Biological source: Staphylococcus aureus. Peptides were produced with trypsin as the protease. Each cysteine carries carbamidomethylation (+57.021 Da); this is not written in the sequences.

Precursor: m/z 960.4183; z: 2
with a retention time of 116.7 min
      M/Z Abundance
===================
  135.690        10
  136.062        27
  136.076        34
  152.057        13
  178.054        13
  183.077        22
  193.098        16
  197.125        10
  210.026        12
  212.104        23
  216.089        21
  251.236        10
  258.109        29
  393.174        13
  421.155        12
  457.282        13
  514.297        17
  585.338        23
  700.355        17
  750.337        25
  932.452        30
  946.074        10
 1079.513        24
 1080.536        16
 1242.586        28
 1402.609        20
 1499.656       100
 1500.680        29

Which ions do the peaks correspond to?
  457.28 y4+
  514.30 y5+ +G
  585.34 y6+ +A
  700.36 y7+ +D
  932.45 y9+ +TM
  1079.51 y10+ +F
  1242.59 y11+ +Y
  1402.61 y12+ +C
  1499.66 y13+ +P
  750.34 y13++
  258.11 b3+ +EAG
  183.08 b2-H2O+
  212.10 int(PN)
  421.16 int(YPC)
  136.08 immonium Y

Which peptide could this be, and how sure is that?
EAGYPCYFTMDAGPNVK (prob. 99%)

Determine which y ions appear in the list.
y4, y5, y6, y7, y9, y10, y11, y12 and y13.

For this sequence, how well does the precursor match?
The theoretical value, m/z 960.4188, yields a relative error of -0.5 ppm.